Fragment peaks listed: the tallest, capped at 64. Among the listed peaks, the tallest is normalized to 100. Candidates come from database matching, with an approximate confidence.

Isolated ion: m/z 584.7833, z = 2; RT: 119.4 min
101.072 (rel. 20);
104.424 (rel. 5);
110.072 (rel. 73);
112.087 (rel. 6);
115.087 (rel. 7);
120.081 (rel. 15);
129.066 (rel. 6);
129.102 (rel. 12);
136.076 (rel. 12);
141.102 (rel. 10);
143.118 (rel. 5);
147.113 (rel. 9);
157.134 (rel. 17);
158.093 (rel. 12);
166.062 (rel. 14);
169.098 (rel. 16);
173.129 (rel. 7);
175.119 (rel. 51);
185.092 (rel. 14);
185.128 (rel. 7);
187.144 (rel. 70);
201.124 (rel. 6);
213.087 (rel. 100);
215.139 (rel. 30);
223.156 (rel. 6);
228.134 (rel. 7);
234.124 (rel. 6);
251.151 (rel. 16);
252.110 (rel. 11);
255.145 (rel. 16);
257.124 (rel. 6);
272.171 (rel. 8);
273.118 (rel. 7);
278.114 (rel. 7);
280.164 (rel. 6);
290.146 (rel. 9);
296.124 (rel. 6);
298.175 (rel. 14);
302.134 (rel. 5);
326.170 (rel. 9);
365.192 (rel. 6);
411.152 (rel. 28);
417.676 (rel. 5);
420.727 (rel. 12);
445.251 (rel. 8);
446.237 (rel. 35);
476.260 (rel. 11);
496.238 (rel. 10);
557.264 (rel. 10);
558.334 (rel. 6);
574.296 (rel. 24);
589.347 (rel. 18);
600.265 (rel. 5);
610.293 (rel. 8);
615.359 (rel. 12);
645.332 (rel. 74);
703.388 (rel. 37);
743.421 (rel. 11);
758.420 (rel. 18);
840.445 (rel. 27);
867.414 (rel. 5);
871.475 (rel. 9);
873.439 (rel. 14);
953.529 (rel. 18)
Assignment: [-17.0265]-QSPDIAQGVDR
Match confidence: 0.99
Mods: cyclisation to pyroglutamate on the N-terminus
Error: +0.0 ppm
Cleavages seen: 7 of 10
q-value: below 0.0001
Organism: Bordetella bronchiseptica
Observed mass: 1167.552 Da
Assignments: Q immonium 101.072 | R-NH3 immonium 112.087 | y1-NH3 158.093 | y1 175.119 | int(AQG) 257.124 | y2-NH3 273.118 | b3-H2O 278.114 | y2 290.146 | b3 296.124 | int(PDI) 326.170 | b4 411.152 | y4 446.237 | y5-NH3 557.264 | y5 574.296 | y6 645.332 | y7 758.420 | y8 873.439
Probable second peptide in the scan: TIIHNLGFPR/2 at m/z 584.34, with b2 215.139 | y2 272.171 | y4 476.260 | y5 589.347 | y6 703.388 | y7 840.445 | y8 953.529

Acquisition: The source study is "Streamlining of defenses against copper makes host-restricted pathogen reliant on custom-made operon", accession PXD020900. The material is from Bordetella bronchiseptica. Sample conditions: material: cells; medium: Stainer-Scholte medium. The digesting enzyme was trypsin. The measurements were made on Q Exactive.